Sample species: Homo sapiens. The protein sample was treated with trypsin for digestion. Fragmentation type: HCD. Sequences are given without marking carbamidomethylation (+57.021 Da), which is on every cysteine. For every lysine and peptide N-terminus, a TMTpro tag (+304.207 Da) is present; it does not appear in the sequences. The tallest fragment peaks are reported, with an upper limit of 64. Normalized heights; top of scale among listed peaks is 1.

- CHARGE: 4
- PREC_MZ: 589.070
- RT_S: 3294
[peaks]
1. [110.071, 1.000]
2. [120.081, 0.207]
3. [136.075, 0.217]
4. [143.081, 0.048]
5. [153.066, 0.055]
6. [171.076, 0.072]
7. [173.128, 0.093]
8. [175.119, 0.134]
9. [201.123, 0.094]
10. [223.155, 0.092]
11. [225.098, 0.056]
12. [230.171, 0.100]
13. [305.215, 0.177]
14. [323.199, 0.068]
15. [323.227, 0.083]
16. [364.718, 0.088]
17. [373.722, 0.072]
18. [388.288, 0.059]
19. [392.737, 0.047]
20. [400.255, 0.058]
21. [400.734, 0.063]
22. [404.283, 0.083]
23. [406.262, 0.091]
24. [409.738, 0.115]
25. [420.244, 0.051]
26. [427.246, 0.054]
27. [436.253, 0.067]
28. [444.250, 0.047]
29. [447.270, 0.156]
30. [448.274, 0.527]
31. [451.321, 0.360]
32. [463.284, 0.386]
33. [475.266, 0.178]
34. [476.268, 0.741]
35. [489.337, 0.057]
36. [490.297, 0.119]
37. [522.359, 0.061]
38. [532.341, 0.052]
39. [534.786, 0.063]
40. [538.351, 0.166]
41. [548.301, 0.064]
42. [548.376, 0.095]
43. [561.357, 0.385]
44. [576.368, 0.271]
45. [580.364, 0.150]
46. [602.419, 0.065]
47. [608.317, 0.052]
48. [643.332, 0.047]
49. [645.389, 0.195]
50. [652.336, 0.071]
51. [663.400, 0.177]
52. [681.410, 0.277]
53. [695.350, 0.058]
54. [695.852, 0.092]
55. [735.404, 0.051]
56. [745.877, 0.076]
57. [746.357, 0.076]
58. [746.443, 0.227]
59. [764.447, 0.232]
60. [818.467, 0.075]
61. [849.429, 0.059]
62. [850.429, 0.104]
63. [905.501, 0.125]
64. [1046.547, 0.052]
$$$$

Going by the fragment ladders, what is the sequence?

A precursor at m/z 589.070 with charge 4+ means a neutral mass of 2352.251 Da.

y series (read from the C-terminus; start 19.018, water plus a proton):
y1 451.321: +432.303 = K(+304.21)
y2 580.364: +129.043 = E
y3 681.410: +101.046 = T
y4 818.467: +137.057 = H
y5 905.501: +87.034 = S
Subtract the last y ion from the whole peptide (MH+): 1447.76 = a gap of unknown composition

b fragments, read from the N-terminus, starting with one proton (1.007):
b1 406.262: +405.255 = T with the terminal +304.21
b2 463.284: +57.022 = G
b3 576.368: +113.084 = L/I
b4 663.400: +87.032 = S
b5 764.447: +101.047 = T

b 764.447 plus y 905.501 differs from the neutral mass plus two protons by 684.32 = a gap of unknown composition

From these steps alone: TGLST(684.32 Da)SHTEK. L = Leu or Ile.

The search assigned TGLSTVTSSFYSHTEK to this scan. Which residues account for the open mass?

684.32: VTSSFY, 684.312 by calculation
The peptide's calculated mass is 2352.246 Da.

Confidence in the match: 99%
Annotation: 110.071 is immonium H; 120.081 is immonium F; 136.075 is immonium Y; 173.128 is internal-LS-CO; 201.123 is internal-LS; 225.098 is internal-SH; 305.215 is intact tag; 400.734 is y4-H2O++; 406.262 is b1; 409.738 is y4++; 444.250 is y5-H2O++; 451.321 is y1; 463.284 is b2; 534.786 is y6++; 548.376 is a3; 576.368 is b3; 580.364 is y2; 608.317 is y7++; 645.389 is b4-H2O; 663.400 is b4; 681.410 is y3; 695.350 is y9++; 695.852 is y9++ M+1; 745.877 is y10++; 746.443 is b5-H2O; 764.447 is b5; 818.467 is y4; 905.501 is y5